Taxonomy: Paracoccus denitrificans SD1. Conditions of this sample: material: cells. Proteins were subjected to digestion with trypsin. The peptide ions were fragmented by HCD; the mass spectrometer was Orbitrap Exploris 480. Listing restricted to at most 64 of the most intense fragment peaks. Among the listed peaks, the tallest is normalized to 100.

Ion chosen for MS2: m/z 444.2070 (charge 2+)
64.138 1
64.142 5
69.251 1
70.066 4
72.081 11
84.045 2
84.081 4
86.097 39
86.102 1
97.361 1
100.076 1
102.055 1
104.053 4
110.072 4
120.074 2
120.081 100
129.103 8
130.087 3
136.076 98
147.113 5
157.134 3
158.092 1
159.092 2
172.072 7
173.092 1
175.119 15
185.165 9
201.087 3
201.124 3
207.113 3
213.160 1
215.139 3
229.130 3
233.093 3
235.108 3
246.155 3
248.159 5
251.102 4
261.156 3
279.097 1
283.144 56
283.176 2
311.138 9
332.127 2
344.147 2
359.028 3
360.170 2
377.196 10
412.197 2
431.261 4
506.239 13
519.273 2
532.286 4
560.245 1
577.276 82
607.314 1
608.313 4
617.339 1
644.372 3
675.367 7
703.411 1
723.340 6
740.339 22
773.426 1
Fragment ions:
y1 175.119
y2 246.155
y3 377.196
y4 506.239
y5 577.276
y6 740.339
b2 311.138
y1-NH3 158.092
y2-NH3 229.130
y3-NH3 360.170
y5-NH3 560.245
a2 283.144
internal AE-CO 173.092
internal AE 201.087
internal YA-CO 207.113
internal YA 235.108
internal AEM 332.127
immonium E-H2O 84.045
immonium E 102.055
immonium M 104.053
immonium F 120.081
immonium Y 136.076
Leading candidate: FYAEMAR
Certainty: almost certain
PTMs: none
Calculated mass: 886.4007 Da
Precursor mass error: -1.4 ppm
Share of listed intensity explained: 71%
Bond coverage: 6 of 6
Source protein: Adenylosuccinate lyase (Pden_4463, A1BAI3)
Protein positions: 160-166
Observed mass: 886.399 Da
Order not shown by the fragments: none